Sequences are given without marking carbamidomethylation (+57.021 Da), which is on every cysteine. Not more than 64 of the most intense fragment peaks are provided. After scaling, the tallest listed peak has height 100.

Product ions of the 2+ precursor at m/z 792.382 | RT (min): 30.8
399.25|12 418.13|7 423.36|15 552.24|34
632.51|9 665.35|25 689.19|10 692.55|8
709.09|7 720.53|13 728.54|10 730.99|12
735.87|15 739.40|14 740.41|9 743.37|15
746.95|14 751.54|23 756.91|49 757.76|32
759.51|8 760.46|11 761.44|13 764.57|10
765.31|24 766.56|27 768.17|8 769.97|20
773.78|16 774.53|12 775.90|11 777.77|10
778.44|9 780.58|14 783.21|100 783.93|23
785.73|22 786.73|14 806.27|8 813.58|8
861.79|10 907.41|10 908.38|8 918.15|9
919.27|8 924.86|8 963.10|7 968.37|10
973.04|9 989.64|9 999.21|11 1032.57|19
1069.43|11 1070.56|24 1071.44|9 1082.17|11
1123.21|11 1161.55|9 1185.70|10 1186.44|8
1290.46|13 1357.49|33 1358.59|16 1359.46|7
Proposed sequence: LLGDDYEIIEEM(+15.99)K (confident, 99%)
Mods: oxidation on M12
Molecular formula: C69H110N14O26S
Explained intensity: 38%
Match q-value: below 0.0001
Protein match: Isoleucine--tRNA ligase (ileS, A0AAC9W1N0)
Neutral mass: 1582.749 Da
Order taken from the database: G3-D4, E11-K13
Fragment assignments:
399.25|12(b4) 418.13|7(n/a) 423.36|15(y3) 552.24|34(y4)
632.51|9(n/a) 665.35|25(y5) 689.19|10(n/a) 692.55|8(n/a)
709.09|7(n/a) 720.53|13(n/a) 728.54|10(n/a) 730.99|12(n/a)
735.87|15(y12 2+) 739.40|14(n/a) 740.41|9(n/a) 743.37|15(n/a)
746.95|14(n/a) 751.54|23(n/a) 756.91|49(n/a) 757.76|32(n/a)
759.51|8(n/a) 760.46|11(y6-H2O) 761.44|13(y6-NH3) 764.57|10(n/a)
765.31|24(n/a) 766.56|27(n/a) 768.17|8(n/a) 769.97|20(n/a)
773.78|16(n/a) 774.53|12(n/a) 775.90|11(n/a) 777.77|10(n/a)
778.44|9(y6) 780.58|14(n/a) 783.21|100(parent-H2O 2+) 783.93|23(n/a)
785.73|22(n/a) 786.73|14(n/a) 806.27|8(b7) 813.58|8(n/a)
861.79|10(n/a) 907.41|10(y7) 908.38|8(n/a) 918.15|9(n/a)
919.27|8(n/a) 924.86|8(n/a) 963.10|7(n/a) 968.37|10(n/a)
973.04|9(n/a) 989.64|9(n/a) 999.21|11(n/a) 1032.57|19(b9)
1069.43|11(n/a) 1070.56|24(y8) 1071.44|9(y8 isotope) 1082.17|11(n/a)
1123.21|11(n/a) 1161.55|9(b10) 1185.70|10(y9) 1186.44|8(n/a)
1290.46|13(n/a) 1357.49|33(y11) 1358.59|16(y11 isotope) 1359.46|7(n/a)

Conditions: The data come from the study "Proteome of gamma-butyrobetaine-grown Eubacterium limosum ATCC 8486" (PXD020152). The sample was sourced from Eubacterium limosum. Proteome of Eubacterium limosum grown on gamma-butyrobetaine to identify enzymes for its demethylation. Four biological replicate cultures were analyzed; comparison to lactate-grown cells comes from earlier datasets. Conditions of this sample: strain: ATCC 8486; genome: CP019962.1; material: cells; treatment: gamma-butyrobetaine as growth substrate; dose: 50 mM; medium: defined anaerobic low salt medium. Cleavage enzyme: trypsin. Recorded on Orbitrap Fusion. The fragment scans are low resolution (about ±0.5 m/z).